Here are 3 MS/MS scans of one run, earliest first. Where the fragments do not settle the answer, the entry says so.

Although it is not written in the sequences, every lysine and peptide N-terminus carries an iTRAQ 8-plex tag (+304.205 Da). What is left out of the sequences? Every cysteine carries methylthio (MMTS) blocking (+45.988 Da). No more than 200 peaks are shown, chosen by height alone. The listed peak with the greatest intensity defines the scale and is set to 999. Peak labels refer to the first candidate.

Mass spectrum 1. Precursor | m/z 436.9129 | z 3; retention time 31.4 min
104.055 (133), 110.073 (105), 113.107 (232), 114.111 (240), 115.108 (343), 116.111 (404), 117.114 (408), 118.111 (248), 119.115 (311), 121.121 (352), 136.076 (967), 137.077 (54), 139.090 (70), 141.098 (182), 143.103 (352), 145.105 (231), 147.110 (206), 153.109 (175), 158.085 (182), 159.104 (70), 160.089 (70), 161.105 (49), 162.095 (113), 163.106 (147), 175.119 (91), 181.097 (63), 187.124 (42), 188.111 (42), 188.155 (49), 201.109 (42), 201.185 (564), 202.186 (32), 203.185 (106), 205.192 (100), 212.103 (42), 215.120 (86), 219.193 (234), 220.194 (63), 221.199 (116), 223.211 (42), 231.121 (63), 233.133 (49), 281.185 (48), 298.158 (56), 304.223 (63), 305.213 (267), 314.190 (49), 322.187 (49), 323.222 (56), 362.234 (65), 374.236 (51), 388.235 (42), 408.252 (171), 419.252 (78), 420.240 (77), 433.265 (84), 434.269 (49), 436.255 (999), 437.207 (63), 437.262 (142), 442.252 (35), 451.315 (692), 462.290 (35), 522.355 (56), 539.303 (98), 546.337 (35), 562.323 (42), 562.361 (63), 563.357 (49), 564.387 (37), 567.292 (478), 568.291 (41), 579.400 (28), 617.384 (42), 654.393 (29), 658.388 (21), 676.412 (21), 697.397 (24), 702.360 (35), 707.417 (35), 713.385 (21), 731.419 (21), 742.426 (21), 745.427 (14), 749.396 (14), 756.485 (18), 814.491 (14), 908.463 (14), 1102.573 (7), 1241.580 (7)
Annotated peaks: -
First choice: unidentified

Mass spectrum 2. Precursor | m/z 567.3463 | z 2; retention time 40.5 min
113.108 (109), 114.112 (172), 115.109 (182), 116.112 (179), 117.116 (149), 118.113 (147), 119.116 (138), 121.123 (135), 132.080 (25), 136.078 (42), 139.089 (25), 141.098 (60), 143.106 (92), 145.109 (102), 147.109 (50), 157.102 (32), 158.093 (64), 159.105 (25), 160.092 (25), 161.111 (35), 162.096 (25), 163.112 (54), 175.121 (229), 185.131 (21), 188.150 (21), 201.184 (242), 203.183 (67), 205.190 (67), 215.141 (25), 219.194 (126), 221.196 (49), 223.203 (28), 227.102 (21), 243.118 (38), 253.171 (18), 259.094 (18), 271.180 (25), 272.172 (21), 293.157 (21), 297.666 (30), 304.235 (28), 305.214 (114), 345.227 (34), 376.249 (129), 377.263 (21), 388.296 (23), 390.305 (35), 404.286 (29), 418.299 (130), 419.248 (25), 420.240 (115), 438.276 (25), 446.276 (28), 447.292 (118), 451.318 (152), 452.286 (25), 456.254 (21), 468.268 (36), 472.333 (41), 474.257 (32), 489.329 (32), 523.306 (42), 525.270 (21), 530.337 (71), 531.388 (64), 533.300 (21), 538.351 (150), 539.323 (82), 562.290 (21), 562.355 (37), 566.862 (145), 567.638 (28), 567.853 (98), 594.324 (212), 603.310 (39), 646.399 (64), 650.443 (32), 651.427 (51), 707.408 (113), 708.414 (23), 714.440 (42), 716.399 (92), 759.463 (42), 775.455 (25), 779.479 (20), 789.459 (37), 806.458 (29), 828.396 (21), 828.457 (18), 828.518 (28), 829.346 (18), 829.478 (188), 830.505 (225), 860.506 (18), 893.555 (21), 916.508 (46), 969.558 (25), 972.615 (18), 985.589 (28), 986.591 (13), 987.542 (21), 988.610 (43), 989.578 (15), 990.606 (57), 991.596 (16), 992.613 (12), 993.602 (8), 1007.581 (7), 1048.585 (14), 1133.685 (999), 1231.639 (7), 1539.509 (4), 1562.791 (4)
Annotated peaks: reporter ion (113.108), reporter ion (114.112), reporter ion (115.109), reporter ion (116.112), reporter ion (117.116), reporter ion (118.113), reporter ion (119.116), reporter ion (121.123), y1-NH3 (158.093), y1 (175.121), y5-H2O 2+ (293.157), whole tag (305.214), y3 (345.227), a1 (390.305), b1 (418.299), y4-H2O (456.254), b2 (531.388), y5 (603.310), y6 (716.399), b4 (789.459), b5 (860.506), p (1133.685)
First choice: LLEEAVR (prob. 55%)

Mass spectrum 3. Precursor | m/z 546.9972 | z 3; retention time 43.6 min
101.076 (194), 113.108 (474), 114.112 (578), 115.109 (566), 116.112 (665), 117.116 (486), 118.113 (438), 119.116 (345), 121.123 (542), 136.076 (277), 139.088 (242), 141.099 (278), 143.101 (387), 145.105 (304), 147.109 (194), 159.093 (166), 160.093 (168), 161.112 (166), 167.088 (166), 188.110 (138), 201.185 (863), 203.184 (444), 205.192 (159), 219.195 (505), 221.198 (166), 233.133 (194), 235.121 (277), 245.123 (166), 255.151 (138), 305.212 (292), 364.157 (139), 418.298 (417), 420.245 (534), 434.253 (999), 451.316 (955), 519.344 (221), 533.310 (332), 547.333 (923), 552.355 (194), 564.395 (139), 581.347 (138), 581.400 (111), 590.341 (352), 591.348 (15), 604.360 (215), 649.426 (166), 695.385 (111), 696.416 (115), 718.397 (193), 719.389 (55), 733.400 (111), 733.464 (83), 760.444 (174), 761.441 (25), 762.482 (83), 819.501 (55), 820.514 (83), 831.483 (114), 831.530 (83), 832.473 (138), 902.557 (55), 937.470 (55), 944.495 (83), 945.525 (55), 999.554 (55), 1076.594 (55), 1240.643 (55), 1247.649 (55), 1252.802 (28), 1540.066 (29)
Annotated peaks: -
First choice: not identified

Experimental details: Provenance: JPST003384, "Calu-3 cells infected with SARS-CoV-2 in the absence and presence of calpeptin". Source species: Homo sapiens. The sample: strain: Calu-3; material: cells. enzyme=trypsin. Instrument for these spectra: TripleTOF 5600.